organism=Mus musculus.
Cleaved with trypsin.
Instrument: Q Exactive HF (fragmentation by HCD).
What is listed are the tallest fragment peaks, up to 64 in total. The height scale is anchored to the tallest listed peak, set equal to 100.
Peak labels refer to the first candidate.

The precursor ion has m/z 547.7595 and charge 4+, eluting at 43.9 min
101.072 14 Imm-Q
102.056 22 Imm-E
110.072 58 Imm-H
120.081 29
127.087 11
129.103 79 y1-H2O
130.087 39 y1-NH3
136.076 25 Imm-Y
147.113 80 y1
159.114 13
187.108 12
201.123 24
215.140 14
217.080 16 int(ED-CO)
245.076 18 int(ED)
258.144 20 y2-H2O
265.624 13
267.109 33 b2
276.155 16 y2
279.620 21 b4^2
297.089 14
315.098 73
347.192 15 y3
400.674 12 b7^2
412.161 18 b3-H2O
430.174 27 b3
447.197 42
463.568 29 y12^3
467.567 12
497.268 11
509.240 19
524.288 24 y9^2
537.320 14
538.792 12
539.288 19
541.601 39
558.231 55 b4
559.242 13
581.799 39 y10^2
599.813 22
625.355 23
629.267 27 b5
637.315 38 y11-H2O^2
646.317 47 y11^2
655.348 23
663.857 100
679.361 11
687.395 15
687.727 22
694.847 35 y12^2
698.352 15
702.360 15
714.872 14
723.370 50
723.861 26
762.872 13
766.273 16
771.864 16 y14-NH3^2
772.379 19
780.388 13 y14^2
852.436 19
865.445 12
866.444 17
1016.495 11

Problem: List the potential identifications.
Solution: HEYQANGPEDLNRTCIAEK
Probability: 99%